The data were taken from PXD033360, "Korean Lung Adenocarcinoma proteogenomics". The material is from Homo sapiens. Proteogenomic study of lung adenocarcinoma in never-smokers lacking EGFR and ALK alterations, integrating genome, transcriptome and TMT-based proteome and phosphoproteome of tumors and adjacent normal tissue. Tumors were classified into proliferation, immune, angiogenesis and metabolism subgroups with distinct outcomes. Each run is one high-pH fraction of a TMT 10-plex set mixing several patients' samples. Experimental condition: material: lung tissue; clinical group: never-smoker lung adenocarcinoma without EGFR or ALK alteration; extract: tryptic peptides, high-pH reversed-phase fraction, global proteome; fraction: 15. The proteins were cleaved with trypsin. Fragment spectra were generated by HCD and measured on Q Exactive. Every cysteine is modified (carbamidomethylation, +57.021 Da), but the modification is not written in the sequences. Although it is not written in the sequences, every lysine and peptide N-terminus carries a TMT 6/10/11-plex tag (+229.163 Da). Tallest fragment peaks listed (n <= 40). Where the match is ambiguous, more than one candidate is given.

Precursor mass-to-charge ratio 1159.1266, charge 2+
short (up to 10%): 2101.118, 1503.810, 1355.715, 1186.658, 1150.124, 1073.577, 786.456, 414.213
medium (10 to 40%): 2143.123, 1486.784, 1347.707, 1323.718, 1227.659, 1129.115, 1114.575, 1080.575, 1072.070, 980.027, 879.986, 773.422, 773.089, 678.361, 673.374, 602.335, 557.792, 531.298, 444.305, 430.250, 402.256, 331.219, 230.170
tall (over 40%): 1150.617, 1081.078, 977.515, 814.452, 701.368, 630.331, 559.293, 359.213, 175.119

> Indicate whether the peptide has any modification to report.
No, there is none to report.

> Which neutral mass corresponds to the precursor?
Neutral mass = 2 × (m/z − 1.00728) = 2316.239 Da.

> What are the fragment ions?
y1: 175.119
y2: 331.219
y3: 444.305
y11: 1503.810
y14++: 879.986
y16++: 980.027
b1: 359.213
b2: 430.250
b3: 559.293
b4: 630.331
b5: 701.368
b6: 814.452
b7: 977.515
b8: 1114.575
b8++: 557.792
b9: 1227.659
b10: 1355.715
b10++: 678.361
b16: 2143.123
b16++: 1072.070
y8-NH3: 1073.577
y9-NH3: 1186.658
y10-NH3: 1323.718
y11-NH3: 1486.784
a2: 402.256
a3: 531.298
a4: 602.335
a5: 673.374
a6: 786.456
p-H2O++: 1150.124
p-NH3++: 1150.617
int(IYH): 414.213
intact tag: 230.170

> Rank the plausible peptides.
EAEAAIYHLQLFEELRR
Probability: 0.99
Alternative assignments: none close

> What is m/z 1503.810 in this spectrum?
The peak at m/z 1503.810 is the ion y11, which here means the last 11 residues (YHLQLFEELRR), charge 1+.

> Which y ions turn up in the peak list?
y1, y2, y3, y11, y14 and y16.

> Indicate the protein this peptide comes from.
Pyruvate kinase PKM (PKM, P14618), residues 384 to 400.